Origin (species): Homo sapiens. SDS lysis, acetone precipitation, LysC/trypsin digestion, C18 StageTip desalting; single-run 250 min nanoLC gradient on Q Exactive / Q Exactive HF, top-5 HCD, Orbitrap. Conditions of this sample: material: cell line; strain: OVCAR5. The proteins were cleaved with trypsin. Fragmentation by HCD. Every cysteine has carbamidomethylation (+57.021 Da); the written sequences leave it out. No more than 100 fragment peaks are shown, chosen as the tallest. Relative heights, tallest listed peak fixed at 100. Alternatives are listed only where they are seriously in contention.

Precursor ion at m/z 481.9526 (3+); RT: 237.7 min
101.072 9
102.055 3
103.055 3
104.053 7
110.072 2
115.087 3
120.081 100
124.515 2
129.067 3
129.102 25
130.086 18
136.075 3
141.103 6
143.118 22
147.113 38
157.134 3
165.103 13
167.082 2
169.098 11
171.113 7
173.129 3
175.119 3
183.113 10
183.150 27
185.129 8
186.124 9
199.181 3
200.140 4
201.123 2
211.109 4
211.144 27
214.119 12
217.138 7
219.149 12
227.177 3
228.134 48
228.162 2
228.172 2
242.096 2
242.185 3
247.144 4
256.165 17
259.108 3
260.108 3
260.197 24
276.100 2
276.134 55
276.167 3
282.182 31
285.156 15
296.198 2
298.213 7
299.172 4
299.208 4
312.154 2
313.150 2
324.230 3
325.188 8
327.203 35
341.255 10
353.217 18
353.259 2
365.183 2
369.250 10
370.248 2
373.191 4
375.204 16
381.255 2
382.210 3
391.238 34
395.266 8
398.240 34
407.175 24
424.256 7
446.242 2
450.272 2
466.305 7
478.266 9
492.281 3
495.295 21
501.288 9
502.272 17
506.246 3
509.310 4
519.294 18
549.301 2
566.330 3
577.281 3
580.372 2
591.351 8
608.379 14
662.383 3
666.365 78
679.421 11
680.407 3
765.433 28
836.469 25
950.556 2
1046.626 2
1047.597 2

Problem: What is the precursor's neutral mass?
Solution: The m/z less the proton mass (1.00728), all multiplied by 3, is 1442.836 Da.

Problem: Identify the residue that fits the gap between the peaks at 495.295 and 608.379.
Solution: Between the peaks lies a gap of 113.084, matching leucine or isoleucine (L/I), for which the residue mass is 113.084.

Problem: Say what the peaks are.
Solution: 147.11: y1, 260.20: y2, 391.24: y3, 519.29: y4, 666.37: y5, 765.43: y6, 836.47: y7, 228.13: b2, 327.20: b3, 398.24: b4, 495.30: b5, 608.38: b6, 679.42: b7, 129.10: y1-18, 130.09: y1-17, 242.19: y2-18, 501.29: y4-18, 502.27: y4-17, 211.11: b2-17, 478.27: b5-17, 591.35: b6-17, 662.38: b7-17, 200.14: a2, 299.21: a3, 370.25: a4, 141.10: int. AP-28, 143.12: int. VA-28, 157.13: int. LA-28, 169.10: int. AP, 171.11: int. VA, 183.15: int. PL-28, 185.13: int. LA, 186.12: int. NV-28, 211.14: int. PL, 214.12: int. NV, 219.15: int. VF-28, 247.14: int. VF, 260.11: int. QM, 276.13: int. FQ, 282.18: int. APL, 285.16: int. NVA, 353.22: int. APLA, 373.19: int. QML, 375.20: int. VFQ, 382.21: int. NVAP, 407.18: int. FQM, 446.24: int. AVFQ, 506.25: int. VFQM, 101.07: Imm-Q, 104.05: Imm-M, 120.08: Imm-F

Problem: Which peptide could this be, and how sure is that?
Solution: LNVAPLAVFQMLK
Confidence in the match: 99%
Runners-up: none close

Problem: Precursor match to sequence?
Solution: The m/z calculates to 481.9513, so the error is +2.8 ppm.

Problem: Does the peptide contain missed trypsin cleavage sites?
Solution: The peptide contains none.

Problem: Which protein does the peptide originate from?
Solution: Mitotic-spindle organizing protein 2A (MZT2A, Q6P582), residues 65 to 77 (not unique: other genes encoding it, 1).

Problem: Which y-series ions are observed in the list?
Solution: y1, y2, y3, y4, y5, y6 and y7.